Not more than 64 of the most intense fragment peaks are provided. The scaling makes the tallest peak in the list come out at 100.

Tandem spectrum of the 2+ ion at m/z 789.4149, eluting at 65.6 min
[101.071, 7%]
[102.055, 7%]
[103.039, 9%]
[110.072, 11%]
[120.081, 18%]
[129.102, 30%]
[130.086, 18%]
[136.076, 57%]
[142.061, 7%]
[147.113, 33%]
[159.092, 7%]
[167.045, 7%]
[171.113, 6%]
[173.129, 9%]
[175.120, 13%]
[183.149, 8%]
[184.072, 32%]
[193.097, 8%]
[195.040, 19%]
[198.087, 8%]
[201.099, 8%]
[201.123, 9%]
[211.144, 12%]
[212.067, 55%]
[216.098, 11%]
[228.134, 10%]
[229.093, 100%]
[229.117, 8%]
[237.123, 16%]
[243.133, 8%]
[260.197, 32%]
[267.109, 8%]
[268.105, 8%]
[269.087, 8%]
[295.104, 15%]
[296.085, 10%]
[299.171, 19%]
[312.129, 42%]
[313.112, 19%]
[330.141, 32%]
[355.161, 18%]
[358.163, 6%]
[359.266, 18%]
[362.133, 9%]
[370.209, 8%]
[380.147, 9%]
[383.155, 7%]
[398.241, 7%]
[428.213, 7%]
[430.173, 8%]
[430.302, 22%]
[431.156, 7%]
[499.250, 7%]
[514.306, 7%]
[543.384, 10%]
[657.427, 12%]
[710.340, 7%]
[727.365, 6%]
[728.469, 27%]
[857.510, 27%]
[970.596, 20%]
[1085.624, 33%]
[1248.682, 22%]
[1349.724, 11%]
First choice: NNTYDLEANLAVLK (0.99)
Formula: C69H112N18O24
Backbone bonds with an ion: 12 of 13
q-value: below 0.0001
Protein: Eukaryotic translation initiation factor 3 subunit K (eIF3k, Q9W2D9)
Taxon: Drosophila melanogaster
Neutral mass: 1576.815 Da
Order not fixed by the main ion series: none
Peaks accounted for: 229.09 is b2, 136.08 is Imm-Y, 212.07 is b2-NH3, 312.13 is b3-H2O, 147.11 is y1, 1085.62 is y10, 330.14 is b3, 260.20 is y2, 129.10 is y1-H2O, 857.51 is y8, 728.47 is y7, 1248.68 is y11, 430.30 is y4, 970.60 is y9, 313.11 is b3-NH3, 299.17 is internal-ANL, 359.27 is y3, 130.09 is y1-NH3, 657.43 is y6, 216.10 is internal-NT, 1349.72 is y12, 228.13 is internal-NL, 543.38 is y5, 201.12 is internal-DL-CO, 380.15 is internal-TYD, 362.13 is internal-TYD-H2O, 201.10 is a2, 243.13 is internal-LE, 370.21 is internal-ANLA, 229.12 is internal-DL, 198.09 is internal-NT-H2O, 398.24 is internal-NLAV, 102.06 is Imm-E, 428.21 is internal-LEAN, 358.16 is internal-DLE, 171.11 is internal-AV

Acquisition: The sample comes from Drosophila melanogaster. The proteins had been digested by trypsin. Data were collected with HCD fragmentation on Q Exactive.